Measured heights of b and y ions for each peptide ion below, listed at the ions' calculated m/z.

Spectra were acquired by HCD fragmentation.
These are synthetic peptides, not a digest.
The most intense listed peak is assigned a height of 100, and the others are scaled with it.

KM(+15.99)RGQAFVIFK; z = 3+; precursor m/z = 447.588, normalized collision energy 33
• 147.113: 100 y1
• 245.134: 1 b4^2
• 294.181: 93 y2
• 309.163: 3 b5^2
• 344.682: 13 b6^2
• 407.265: 25 y3
• 418.216: 77 b7^2
• 426.753: 1 y7^2
• 432.239: 3 b3
• 467.750: 97 b8^2
• 506.334: 18 y4
• 524.292: 17 b9^2
• 533.314: 10 y9^2
• 597.826: 3 b10^2
• 606.832: 13 y10^2
• 617.319: 4 b5
• 653.402: 8 y5
• 688.356: 7 b6
• 724.439: 4 y6
• 835.424: 14 b7
• 934.493: 18 b8
• 1047.577: 4 b9

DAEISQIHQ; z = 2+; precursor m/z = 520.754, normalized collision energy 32
• 147.076: 100 y1
• 187.071: 51 b2
• 284.135: 52 y2
• 306.659: 2 y5^2
• 316.114: 44 b3
• 397.219: 13 y3
• 429.198: 3 b4
• 516.230: 2 b5
• 525.278: 5 y4
• 612.310: 62 y5
• 725.394: 35 y6
• 854.437: 11 y7

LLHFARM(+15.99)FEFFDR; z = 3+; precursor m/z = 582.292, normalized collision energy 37
• 175.119: 92 y1
• 219.111: 4 y3^2
• 227.175: 6 b2
• 290.146: 8 y2
• 364.234: 23 b3
• 437.214: 15 y3
• 582.269: 2 y8^2
• 582.340: 4 b5
• 584.283: 38 y4
• 617.787: 12 y9^2
• 691.322: 38 y10^2
• 713.325: 12 y5
• 728.366: 100 b11^2
• 759.851: 10 y11^2
• 860.394: 12 y6

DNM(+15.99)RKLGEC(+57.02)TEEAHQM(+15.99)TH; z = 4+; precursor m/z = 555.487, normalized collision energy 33
• 156.077: 100 y1
• 230.077: 10 b2
• 257.124: 10 y2
• 331.158: 3 b5^2
• 335.142: 27 y5^2
• 370.661: 43 y6^2
• 387.700: 17 b6^2
• 404.160: 13 y3
• 435.182: 3 y7^2
• 480.732: 7 b8^2
• 532.218: 20 y4
• 550.227: 17 y9^2
• 560.747: 7 b9^2
• 563.244: 13 b14^3
• 605.930: 17 b15^3
• 630.243: 17 y10^2
• 654.942: 10 b16^3
• 661.309: 13 b5
• 663.957: 3 y16^3
• 669.277: 13 y5
• 675.792: 13 b11^2
• 688.624: 7 b17^3
• 723.275: 23 y12^2
• 740.314: 37 y6
• 775.832: 17 b13^2
• 779.817: 7 y13^2
• 844.362: 3 b14^2

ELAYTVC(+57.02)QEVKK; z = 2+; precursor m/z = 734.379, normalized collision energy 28
• 147.113: 12 y1
• 243.134: 45 b2
• 275.208: 19 y2
• 314.171: 45 b3
• 374.276: 8 y3
• 445.742: 2 y7^2
• 477.234: 7 b4
• 496.266: 20 y8^2
• 503.319: 6 y4
• 577.797: 39 y9^2
• 613.316: 69 y10^2
• 631.377: 8 y5
• 669.858: 11 y11^2
• 791.408: 54 y6
• 890.476: 54 y7
• 991.524: 100 y8
• 1094.482: 2 b9
• 1154.587: 50 y9
• 1225.625: 39 y10

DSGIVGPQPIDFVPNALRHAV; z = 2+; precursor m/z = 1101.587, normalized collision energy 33
• 203.066: 2 b2
• 260.088: 15 b3
• 326.182: 10 y3
• 373.172: 33 b4
• 472.240: 9 b5
• 482.283: 8 y4
• 529.262: 6 b6
• 595.367: 5 y5
• 619.836: 2 y11^2
• 626.314: 1 b7
• 666.405: 5 y6
• 724.904: 20 y13^2
• 754.373: 4 b8
• 780.448: 8 y7
• 837.460: 10 y15^2
• 865.970: 17 y16^2
• 877.500: 100 y8
• 915.505: 7 y17^2
• 976.569: 16 y9
• 1044.073: 1 y20^2
• 1123.637: 29 y10
• 1238.664: 20 y11
• 1351.748: 4 y12
• 1448.801: 28 y13

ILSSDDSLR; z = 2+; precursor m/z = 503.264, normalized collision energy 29
• 175.119: 2 y1
• 227.175: 17 b2
• 314.207: 2 b3
• 375.235: 6 y3
• 490.262: 6 y4
• 605.289: 4 y5
• 692.321: 10 y6
• 779.353: 100 y7
• 892.437: 18 y8

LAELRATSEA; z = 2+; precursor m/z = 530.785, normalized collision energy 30
• 185.128: 75 b2
• 219.098: 6 y2
• 306.130: 8 y3
• 314.171: 18 b3
• 378.224: 3 b7^2
• 421.740: 3 b8^2
• 427.255: 2 b4
• 474.243: 3 y9^2
• 486.261: 8 b9^2
• 583.356: 7 b5
• 634.315: 17 y6
• 654.393: 8 b6
• 747.400: 32 y7
• 755.441: 25 b7
• 842.473: 27 b8
• 876.442: 100 y8
• 947.479: 56 y9
• 971.516: 19 b9

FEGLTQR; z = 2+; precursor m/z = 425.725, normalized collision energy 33
• 175.119: 14 y1
• 277.118: 13 b2
• 303.178: 5 y2
• 334.140: 6 b3
• 404.225: 15 y3
• 517.309: 5 y4
• 574.331: 100 y5
• 703.373: 36 y6

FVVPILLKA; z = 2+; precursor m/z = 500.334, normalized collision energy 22
• 218.150: 7 y2
• 247.144: 94 b2
• 327.731: 10 y6^2
• 331.234: 2 y3
• 346.213: 37 b3
• 377.265: 24 y7^2
• 444.318: 2 y4
• 455.810: 1 b8^2
• 557.402: 1 y5
• 654.455: 100 y6
• 669.433: 1 b6
• 753.523: 63 y7
• 782.517: 5 b7
• 852.592: 4 y8

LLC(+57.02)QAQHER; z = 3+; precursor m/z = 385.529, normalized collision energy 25
• 175.119: 6 y1
• 221.114: 1 y3^2
• 227.175: 9 b2
• 304.162: 7 y2
• 320.662: 3 y5^2
• 384.691: 5 y6^2
• 441.220: 15 y3
• 464.706: 100 y7^2
• 521.248: 49 y8^2
• 569.279: 11 y4
• 640.316: 31 y5
• 768.375: 14 y6
• 928.405: 1 y7

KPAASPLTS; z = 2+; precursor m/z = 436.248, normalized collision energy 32
• 106.050: 28 y1
• 207.098: 55 y2
• 226.155: 8 b2
• 276.661: 8 b6^2
• 368.229: 10 b4
• 455.261: 59 b5
• 552.314: 12 b6
• 665.398: 100 b7
• 766.446: 10 b8